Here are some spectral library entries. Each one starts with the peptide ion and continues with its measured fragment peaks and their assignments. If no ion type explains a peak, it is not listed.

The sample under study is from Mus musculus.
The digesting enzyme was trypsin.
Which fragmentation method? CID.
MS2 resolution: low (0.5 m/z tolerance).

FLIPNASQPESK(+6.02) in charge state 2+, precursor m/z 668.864
[963.5,100] "y9+"
[964.4,52] "y9+ M+1"
[482.5,41] "y9++"
[261.2,35] "b2+"
[374.2,24] "b3+"
[539.0,17] "y10++"
[466.2,17] "y4+"
[659.8,16] "precursor-H2O++"
[233.2,14] "a2+"
[681.4,12] "y6+"
[871.4,12] "b8+"
[1076.5,12] "y10+"
[1077.6,5] "y10+ M+1"
[752.4,5] "y7+"
[872.3,4] "b8+ M+1"
[240.1,3] "y2+"
[369.2,2] "y3+"
P(correct): 0.99

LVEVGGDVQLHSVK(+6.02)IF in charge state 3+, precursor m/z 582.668
[653.6,100] "y12++"
[767.4,87] "y14++"
[703.1,59] "y13++"
[213.2,25] "b2+"
[342.2,22] "b3+"
[624.9,21] "y11++"
[185.2,20] "a2+"
[441.2,17] "b4+"
[758.7,15] "y14-H2O++"
[539.0,10] "y9++"
[413.2,9] "y3+"
[498.3,9] "b5+"
[506.1,8] "b10++ or y14-H2O+++"
[596.3,4] "y10++"
[489.5,3] "y8++"
[442.2,2] "b4+ M+1"
[414.2,2] "y3+ M+1"
[499.2,2] "b5+ M+1"
P(correct): 0.99